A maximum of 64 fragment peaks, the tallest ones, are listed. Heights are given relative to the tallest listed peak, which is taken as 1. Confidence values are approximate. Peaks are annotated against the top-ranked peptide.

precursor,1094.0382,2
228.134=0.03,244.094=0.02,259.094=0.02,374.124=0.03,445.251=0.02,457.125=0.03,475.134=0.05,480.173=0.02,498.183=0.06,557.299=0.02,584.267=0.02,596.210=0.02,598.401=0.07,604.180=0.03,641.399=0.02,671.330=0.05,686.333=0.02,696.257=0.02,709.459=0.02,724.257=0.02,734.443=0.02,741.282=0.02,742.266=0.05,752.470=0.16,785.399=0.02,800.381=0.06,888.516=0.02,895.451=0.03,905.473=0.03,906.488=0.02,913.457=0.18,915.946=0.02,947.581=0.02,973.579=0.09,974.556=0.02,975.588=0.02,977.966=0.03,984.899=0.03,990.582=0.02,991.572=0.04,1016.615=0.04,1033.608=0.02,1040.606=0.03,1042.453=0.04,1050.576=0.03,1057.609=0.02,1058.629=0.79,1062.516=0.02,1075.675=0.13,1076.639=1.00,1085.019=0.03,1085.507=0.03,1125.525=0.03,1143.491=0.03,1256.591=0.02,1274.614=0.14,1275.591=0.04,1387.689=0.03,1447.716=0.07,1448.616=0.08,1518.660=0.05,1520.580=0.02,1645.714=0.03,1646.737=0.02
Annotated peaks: b3+ = 228.134, b7+ = 671.330, b8+ = 800.381, b9-H2O+ = 895.451, b9+ = 913.457, y16++ = 915.946, b18++ = 977.966, y9+ = 1062.516, precursor-H2O++ = 1085.019, precursor-NH3++ = 1085.507, b11+ = 1125.525, y11-H2O+ = 1256.591, y11+ = 1274.614, y12+ = 1387.689
Suggested sequence: GAVEGKEELPDENKSLEETL (very likely)
Molecular formula: C92H151N23O38; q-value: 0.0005; From protein: Caveolae-associated protein 2 (CAVIN2, O95810); Taxon: Homo sapiens; Observed mass: 2186.062 Da

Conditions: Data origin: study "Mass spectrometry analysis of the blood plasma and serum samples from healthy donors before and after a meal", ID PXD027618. The sample material stems from Homo sapiens. Sample conditions: material: blood serum; clinical group: healthy; extract: endogenous peptides (below 10 kDa ultrafiltrate, C18 desalted). These peptides were analyzed without prior protease digestion. Recorded on Q Exactive HF.